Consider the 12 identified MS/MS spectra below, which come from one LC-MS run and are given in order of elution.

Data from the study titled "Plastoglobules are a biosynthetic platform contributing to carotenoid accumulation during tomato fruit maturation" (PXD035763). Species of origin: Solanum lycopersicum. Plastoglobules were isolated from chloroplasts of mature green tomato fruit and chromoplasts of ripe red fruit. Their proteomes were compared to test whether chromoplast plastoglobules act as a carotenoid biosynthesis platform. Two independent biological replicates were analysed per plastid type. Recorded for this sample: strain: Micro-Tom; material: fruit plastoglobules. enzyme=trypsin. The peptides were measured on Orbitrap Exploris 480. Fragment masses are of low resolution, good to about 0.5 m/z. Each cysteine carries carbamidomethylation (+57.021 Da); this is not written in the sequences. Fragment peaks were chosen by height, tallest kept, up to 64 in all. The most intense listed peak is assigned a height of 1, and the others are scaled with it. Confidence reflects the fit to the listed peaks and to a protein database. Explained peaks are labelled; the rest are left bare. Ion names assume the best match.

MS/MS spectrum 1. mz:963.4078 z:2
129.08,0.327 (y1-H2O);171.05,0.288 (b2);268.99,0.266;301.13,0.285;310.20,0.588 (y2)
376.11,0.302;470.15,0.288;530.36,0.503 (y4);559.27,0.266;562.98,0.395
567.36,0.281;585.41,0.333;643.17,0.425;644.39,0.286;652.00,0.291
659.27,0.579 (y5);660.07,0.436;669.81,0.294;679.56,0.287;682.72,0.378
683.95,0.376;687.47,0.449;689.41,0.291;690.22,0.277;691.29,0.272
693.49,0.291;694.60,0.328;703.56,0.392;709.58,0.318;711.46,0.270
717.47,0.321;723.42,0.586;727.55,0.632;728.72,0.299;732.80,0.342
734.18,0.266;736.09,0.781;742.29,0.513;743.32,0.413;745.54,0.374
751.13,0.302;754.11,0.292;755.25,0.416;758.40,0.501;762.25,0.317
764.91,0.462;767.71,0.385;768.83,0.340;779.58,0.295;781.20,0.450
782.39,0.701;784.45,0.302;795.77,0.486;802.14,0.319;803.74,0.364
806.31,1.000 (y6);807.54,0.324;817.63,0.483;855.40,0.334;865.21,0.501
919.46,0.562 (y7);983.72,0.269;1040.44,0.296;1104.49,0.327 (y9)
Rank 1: VAETCNM(ox)GQIM(ox)EGYYK (fairly confident, 90%)
Formula: C80H124N20O29S3
Calculated mass: 1924.8005 Da
Precursor mass error: +0.3 ppm
Residues whose order the peaks leave open: V1-A2, E3-M7, G8-Q9, G13-Y14, Y15-K16

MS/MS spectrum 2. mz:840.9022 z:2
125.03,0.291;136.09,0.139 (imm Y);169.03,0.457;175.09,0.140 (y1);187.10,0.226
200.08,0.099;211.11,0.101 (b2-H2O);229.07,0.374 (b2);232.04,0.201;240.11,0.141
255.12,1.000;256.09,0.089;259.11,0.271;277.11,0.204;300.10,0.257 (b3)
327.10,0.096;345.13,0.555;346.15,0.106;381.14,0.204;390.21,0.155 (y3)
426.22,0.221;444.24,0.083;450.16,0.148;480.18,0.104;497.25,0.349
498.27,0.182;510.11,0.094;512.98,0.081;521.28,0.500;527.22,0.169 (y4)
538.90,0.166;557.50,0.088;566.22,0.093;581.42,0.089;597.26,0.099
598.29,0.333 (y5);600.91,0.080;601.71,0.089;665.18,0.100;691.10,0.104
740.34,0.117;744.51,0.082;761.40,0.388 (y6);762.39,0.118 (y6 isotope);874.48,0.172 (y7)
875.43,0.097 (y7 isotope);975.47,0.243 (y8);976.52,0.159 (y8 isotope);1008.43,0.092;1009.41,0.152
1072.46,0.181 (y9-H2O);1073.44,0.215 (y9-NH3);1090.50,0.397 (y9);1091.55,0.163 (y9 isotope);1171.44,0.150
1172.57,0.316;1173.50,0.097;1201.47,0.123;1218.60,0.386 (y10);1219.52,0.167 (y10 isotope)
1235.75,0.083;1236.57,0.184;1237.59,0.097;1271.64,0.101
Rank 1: IDAYQDTLYAHSQR (confident, 99%)
Formula: C73H109N21O25
Calculated mass: 1679.7903 Da
Precursor mass error: -0.3 ppm
Residues whose order the peaks leave open: I1-D2, S12-Q13

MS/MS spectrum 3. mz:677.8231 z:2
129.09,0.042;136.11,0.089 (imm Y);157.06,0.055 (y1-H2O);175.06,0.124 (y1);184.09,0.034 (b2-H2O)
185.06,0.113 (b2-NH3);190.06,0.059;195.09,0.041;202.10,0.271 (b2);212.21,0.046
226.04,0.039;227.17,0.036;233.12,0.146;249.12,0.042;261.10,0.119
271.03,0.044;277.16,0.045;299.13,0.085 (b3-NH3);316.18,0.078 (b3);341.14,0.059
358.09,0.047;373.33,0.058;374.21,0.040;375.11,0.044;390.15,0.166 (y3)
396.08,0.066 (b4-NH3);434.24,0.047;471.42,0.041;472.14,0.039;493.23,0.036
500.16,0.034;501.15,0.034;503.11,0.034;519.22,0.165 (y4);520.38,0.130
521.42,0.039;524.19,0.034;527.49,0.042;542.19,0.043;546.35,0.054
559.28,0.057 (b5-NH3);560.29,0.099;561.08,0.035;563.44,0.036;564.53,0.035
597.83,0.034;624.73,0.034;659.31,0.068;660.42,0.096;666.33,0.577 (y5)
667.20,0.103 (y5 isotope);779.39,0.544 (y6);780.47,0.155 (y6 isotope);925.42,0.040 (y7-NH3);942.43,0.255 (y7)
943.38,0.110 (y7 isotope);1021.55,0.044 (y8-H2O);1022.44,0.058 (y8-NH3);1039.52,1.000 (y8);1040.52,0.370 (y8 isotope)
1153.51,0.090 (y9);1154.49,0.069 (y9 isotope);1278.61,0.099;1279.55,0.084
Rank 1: SNNPYLFESQR (confident, 99%)
Formula: C59H87N17O20
Calculated mass: 1353.6313 Da
Precursor mass error: +0.2 ppm
Residues whose order the peaks leave open: S1-N2, S9-Q10

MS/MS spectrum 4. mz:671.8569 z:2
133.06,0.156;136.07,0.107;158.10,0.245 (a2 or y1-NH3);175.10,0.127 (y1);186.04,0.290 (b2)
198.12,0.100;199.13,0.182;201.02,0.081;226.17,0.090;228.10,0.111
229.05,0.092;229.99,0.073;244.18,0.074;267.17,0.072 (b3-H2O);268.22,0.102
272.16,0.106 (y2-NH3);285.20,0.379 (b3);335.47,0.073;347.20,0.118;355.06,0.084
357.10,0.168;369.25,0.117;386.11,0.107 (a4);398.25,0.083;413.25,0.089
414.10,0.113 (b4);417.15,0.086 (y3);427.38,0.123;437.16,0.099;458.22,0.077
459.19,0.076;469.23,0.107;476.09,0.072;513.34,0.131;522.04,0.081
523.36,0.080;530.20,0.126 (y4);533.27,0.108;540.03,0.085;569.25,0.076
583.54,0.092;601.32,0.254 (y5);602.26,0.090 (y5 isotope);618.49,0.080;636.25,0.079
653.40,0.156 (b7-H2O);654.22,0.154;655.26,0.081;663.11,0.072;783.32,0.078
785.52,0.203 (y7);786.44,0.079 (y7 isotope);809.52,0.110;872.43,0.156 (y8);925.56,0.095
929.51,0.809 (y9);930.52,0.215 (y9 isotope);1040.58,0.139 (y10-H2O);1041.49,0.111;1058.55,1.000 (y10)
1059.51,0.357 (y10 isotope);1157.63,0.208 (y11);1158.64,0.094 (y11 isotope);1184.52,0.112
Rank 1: NAVEGSLAALQNR (confident, 99%)
Formula: C55H95N19O20
Calculated mass: 1341.7001 Da
Precursor mass error: -0.6 ppm
Residues whose order the peaks leave open: N1-A2, L7-A8, Q11-N12

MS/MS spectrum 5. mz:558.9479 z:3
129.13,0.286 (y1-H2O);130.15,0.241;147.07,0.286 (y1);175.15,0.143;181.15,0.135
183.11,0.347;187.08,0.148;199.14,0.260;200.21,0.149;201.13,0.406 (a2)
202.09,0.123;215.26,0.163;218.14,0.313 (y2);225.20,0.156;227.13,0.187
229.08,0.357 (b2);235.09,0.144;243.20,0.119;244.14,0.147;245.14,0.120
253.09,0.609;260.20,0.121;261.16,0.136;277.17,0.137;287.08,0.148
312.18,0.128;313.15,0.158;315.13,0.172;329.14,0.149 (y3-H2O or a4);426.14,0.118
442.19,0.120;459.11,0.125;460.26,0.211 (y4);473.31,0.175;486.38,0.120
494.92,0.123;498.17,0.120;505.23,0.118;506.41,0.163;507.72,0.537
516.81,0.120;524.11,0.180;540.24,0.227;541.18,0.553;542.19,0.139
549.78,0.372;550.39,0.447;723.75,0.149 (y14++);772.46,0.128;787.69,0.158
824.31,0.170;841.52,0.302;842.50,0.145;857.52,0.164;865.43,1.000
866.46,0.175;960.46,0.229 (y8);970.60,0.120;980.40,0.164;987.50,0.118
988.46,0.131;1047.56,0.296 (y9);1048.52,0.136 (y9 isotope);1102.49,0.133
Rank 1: LDAGASLSHSFELEAK (fairly confident, 90%)
Formula: C73H115N19O26
Calculated mass: 1673.8261 Da
Precursor mass error: -2.5 ppm
Residues whose order the peaks leave open: L1-D2, A3-L7, H9-E12, L13-E14

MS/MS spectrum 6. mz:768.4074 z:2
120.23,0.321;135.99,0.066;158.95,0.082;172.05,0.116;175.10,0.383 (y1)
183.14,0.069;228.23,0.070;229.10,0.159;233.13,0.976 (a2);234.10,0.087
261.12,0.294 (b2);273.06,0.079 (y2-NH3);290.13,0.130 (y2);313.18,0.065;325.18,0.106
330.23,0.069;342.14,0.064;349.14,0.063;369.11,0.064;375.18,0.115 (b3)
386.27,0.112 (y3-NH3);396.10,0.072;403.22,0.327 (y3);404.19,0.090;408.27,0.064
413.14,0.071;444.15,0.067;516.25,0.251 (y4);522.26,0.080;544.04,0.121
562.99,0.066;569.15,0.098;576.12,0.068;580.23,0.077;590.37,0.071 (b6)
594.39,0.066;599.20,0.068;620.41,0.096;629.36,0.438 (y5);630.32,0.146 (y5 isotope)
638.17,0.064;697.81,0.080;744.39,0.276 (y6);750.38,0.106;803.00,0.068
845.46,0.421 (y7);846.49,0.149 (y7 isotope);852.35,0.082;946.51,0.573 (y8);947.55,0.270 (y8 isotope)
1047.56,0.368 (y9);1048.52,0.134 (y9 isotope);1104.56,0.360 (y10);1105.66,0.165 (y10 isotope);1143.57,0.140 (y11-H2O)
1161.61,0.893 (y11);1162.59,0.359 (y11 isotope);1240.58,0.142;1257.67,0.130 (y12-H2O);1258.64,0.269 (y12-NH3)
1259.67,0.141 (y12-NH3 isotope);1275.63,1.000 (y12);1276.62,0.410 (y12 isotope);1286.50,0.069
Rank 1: FLNGGTTTDLILDR (confident, 99%)
Formula: C67H110N18O23
Calculated mass: 1534.7991 Da
Precursor mass error: +0.7 ppm
Residues whose order the peaks leave open: F1-L2

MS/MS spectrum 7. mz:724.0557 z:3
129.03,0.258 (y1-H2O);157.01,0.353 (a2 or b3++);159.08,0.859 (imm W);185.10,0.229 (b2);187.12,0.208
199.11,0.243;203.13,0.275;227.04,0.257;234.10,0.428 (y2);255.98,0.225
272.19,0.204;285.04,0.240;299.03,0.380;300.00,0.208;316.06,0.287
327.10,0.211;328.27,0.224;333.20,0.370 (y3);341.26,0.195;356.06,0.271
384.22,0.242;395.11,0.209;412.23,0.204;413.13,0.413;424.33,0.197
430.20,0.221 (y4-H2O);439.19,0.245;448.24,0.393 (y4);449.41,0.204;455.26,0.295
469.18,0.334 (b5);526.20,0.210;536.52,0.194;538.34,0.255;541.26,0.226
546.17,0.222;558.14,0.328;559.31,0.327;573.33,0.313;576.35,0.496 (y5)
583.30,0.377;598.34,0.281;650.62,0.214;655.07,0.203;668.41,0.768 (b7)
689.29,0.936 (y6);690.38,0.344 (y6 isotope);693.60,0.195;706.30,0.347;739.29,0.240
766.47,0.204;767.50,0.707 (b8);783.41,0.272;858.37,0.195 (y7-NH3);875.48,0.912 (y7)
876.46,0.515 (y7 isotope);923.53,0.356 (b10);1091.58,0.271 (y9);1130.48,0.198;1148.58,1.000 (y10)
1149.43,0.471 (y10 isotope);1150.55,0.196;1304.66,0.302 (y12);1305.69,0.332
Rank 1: LAQGVQAVVGVGSEWLQDVSK (confident, 99%)
Formula: C96H156N26O31
Calculated mass: 2169.1430 Da
Precursor mass error: +1.1 ppm
Residues whose order the peaks leave open: L1-A2, Q3-V5, Q6-A7, S13-E14, S20-K21

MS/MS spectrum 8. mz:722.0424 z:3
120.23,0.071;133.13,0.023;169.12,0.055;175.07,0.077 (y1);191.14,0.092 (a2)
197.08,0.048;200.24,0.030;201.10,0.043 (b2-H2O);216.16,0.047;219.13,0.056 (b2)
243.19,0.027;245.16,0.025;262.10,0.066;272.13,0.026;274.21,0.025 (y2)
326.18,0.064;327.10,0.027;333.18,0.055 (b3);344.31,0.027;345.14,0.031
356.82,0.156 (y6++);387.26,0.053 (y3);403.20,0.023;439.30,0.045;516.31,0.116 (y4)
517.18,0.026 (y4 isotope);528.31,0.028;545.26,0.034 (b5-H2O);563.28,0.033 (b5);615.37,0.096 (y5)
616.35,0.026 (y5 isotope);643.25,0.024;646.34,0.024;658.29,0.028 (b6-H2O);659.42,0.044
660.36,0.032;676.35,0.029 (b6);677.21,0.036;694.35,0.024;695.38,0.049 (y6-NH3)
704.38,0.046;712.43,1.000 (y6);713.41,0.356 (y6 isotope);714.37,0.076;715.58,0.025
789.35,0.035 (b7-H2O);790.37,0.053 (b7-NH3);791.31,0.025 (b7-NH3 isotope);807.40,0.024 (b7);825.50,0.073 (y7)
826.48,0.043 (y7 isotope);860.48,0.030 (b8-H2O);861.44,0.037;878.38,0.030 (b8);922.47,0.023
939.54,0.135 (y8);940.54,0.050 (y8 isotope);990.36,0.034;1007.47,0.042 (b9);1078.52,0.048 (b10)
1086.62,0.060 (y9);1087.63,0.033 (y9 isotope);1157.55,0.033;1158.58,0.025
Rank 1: AFNTELMAEAFNIPVEIVR (confident, 99%)
Formula: C98H154N24O29S
Calculated mass: 2163.1034 Da
Precursor mass error: +0.9 ppm
Residues whose order the peaks leave open: A1-F2, T4-E5

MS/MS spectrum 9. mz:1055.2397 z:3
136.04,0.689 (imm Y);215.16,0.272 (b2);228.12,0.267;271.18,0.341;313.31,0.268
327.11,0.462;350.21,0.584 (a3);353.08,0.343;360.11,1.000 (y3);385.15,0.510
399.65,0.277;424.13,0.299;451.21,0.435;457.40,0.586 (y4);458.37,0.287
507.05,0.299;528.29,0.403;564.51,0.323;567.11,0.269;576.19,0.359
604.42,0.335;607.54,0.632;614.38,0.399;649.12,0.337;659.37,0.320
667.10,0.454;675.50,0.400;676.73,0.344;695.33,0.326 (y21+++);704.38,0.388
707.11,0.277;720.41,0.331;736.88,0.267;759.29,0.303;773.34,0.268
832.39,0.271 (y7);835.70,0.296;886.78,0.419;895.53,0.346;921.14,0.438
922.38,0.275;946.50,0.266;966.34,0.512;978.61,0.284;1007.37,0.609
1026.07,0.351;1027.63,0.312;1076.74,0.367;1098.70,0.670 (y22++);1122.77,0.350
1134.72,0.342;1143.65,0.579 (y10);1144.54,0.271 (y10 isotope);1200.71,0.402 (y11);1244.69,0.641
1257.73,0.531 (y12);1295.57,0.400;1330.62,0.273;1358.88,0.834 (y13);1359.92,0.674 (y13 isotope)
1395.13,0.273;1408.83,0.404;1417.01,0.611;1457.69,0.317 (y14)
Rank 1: ITYADLYQLAGVVAVEVTGGPTIEFVPGRK (fairly confident, 90%)
Formula: C146H231N35O43
Calculated mass: 3162.6965 Da
Precursor mass error: +0.2 ppm
Residues whose order the peaks leave open: I1-T2, Y3-Q8, A10-E16, P21-I23, E24-V26, G28-K30

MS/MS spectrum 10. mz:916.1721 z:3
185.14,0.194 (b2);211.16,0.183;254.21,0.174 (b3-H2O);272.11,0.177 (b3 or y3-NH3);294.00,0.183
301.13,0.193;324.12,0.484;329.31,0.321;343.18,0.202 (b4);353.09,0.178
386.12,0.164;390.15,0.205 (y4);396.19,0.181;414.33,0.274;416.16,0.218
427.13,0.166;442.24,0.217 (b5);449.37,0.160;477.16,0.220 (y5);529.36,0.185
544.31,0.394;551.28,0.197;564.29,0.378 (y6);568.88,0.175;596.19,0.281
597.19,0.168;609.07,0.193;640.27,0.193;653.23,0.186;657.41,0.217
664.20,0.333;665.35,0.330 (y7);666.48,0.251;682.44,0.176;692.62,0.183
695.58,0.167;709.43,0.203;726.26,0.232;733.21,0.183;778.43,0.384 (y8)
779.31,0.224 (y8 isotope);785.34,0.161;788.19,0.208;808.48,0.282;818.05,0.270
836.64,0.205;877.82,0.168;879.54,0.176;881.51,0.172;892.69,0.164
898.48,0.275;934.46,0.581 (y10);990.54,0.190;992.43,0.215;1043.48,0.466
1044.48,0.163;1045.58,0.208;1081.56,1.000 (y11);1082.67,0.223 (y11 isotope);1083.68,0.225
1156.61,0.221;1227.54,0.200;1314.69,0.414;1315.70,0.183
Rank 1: IASAVPIISNAIVTDSIFGVLTSSTGGR (fairly confident, 90%)
Formula: C121H204N32O40
Calculated mass: 2745.4913 Da
Precursor mass error: +1.2 ppm
Residues whose order the peaks leave open: I1-A2, S3-A4, P6-I17, G19-V20, T25-R28

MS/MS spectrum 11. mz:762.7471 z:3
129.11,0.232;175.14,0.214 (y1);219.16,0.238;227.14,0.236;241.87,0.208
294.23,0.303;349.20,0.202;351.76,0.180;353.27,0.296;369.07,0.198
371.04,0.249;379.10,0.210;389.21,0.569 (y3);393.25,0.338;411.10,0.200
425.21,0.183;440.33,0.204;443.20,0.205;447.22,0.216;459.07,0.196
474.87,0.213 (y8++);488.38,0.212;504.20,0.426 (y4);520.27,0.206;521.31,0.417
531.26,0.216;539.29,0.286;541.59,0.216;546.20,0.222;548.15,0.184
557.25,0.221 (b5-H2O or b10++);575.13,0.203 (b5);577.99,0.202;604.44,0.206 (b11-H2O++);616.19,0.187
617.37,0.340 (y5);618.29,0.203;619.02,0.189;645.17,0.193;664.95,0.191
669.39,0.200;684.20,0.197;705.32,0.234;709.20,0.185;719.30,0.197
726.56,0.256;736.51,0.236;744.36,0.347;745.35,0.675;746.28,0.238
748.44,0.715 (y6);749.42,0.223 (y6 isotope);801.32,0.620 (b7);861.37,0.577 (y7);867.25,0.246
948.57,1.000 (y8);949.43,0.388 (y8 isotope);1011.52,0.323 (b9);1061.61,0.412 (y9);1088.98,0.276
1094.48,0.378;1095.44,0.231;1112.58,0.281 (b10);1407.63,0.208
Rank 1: KTEDTPEPITLLSLMIDITR (confident, 99%)
Formula: C100H172N24O34S
Calculated mass: 2285.2188 Da
Precursor mass error: +0.3 ppm
Residues whose order the peaks leave open: K1-T5, P6-E7, P8-I9, I18-T19

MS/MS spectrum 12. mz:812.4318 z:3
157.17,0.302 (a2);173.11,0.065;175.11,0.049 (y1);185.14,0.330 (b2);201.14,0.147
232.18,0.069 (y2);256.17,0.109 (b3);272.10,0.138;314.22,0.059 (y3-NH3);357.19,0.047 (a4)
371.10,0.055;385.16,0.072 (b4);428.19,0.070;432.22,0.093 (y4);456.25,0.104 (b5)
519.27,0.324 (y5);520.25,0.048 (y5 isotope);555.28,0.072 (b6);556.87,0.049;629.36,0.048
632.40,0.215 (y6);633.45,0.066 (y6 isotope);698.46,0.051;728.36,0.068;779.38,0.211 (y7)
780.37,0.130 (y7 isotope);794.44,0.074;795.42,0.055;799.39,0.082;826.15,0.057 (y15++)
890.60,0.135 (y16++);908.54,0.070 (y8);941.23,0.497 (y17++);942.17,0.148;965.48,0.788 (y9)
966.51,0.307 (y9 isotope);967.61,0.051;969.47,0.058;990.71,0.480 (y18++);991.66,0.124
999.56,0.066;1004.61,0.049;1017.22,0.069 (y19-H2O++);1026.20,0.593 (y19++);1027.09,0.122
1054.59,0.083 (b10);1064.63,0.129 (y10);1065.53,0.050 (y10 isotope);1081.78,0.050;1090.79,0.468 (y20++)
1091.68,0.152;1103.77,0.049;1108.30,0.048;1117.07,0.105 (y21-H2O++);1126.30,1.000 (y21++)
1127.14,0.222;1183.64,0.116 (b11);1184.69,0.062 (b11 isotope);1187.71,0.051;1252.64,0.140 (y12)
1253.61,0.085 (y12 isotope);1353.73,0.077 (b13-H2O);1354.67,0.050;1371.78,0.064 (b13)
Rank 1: ALAEAVTERIESTVGEFLSTVGR (confident, 99%)
Formula: C105H175N29O37
Calculated mass: 2434.2704 Da
Precursor mass error: +1.3 ppm
Residues whose order the peaks leave open: A1-L2, R9-I10, S12-T13, T20-V21